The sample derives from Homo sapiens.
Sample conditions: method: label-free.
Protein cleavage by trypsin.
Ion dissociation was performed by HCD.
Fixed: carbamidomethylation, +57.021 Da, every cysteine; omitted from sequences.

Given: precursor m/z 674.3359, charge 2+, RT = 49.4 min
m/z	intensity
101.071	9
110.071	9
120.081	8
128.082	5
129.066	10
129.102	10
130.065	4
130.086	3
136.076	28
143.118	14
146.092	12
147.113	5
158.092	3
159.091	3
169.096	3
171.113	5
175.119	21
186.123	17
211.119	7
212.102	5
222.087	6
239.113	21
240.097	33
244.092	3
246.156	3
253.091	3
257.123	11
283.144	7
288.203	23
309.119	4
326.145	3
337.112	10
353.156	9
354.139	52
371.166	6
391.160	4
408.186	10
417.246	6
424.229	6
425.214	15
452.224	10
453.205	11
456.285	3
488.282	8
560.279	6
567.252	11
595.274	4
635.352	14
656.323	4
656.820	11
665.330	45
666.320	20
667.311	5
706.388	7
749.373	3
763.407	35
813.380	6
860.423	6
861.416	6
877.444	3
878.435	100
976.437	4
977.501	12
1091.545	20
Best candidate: QQNVN(+0.98)GAFAELR - very high
Mods: deamidation on N5
Theoretical neutral mass: 1346.6579 Da
Mass error: -0.5 ppm
Explained intensity: 65%
Bond coverage: 10 of 11
Neutral mass: 1346.657 Da
Order taken from the database: none
Labelled peaks: a1 (101.071), F immonium (120.081), int. GA (129.066), y1-NH3 (158.092), y1 (175.119), b2-H2O (239.113), b2-NH3 (240.097), int. N(+0.98)GA (244.092), b2 (257.123), y2 (288.203), b3-H2O (353.156), b3-NH3 (354.139), b3 (371.166), int. N(+0.98)GAF (391.160), y3 (417.246), b4-H2O (452.224), b4-NH3 (453.205), y4 (488.282), b5-H2O (567.252), y5 (635.352), p-H2O(2+) (665.330), y6 (706.388), y7 (763.407), y8-H2O (860.423), y8-NH3 (861.416), y8 (878.435), y9 (977.501), y10 (1091.545)